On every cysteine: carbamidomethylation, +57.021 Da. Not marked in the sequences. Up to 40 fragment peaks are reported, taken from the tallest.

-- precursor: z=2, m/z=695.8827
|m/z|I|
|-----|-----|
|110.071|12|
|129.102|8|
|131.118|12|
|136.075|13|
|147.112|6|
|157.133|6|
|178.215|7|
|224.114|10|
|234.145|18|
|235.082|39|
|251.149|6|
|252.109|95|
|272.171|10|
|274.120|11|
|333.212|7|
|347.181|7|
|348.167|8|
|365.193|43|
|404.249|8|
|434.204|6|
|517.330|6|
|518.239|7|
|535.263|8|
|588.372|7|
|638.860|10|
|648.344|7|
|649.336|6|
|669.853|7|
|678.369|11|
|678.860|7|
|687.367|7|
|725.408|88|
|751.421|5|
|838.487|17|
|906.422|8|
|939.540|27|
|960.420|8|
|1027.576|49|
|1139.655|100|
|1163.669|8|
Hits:
1. NHLSTIPWGLPR: 99%
Formula: C64H99N19O16
Theoretical neutral mass: 1389.7517 Da
Error: -0.6 ppm
Observed mass: 1389.751 Da
Order not shown by the fragments: P7-L10, P11-R12
Ions assigned: y10 1139.66, b2 252.11, y6 725.41, b3 365.19, b2-NH3 235.08, y8 939.54, y7 838.49, imm(H) 110.07, a2 224.11, y11++ 638.86, y2 272.17, b5-H2O 535.26, b3-NH3 348.17, prec-NH3++ 687.37, b6-H2O 648.34, b3-H2O 347.18, internal HL 251.15

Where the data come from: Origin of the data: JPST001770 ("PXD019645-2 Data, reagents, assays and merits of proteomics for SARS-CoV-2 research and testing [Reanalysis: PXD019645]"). The protein sample was treated with trypsin for digestion. Note that the instrument was Orbitrap Fusion Lumos.